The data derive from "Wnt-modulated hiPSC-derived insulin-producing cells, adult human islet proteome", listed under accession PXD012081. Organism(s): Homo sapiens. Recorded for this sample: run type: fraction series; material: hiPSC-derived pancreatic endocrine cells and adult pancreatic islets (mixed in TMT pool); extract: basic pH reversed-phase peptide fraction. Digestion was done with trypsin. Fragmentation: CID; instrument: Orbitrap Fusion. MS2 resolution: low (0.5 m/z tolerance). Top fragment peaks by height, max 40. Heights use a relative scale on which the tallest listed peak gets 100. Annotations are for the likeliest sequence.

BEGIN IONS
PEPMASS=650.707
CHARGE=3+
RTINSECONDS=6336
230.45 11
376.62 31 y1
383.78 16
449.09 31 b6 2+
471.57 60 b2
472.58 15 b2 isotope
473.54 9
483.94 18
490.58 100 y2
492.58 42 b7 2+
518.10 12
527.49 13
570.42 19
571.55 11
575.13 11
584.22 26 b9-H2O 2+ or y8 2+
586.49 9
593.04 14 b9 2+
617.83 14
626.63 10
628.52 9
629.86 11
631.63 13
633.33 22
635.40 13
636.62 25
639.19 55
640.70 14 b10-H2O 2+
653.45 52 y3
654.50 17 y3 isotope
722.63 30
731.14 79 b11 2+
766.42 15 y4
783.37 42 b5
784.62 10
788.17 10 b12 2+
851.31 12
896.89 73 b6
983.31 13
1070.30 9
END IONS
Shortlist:
- (tmt)-LQPSQLSSNLYNK(tmt), 0.99
Molecular formula: C81[13C]8H146N20[15N]2O26 | Calculated monoisotopic mass: 1949.0988 Da | Cleavages seen: 8 of 12 | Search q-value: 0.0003 | Protein match: Sacsin (SACS, Q9NZJ4) | Protein's organism: Homo sapiens | Precursor neutral mass: 1949.099 Da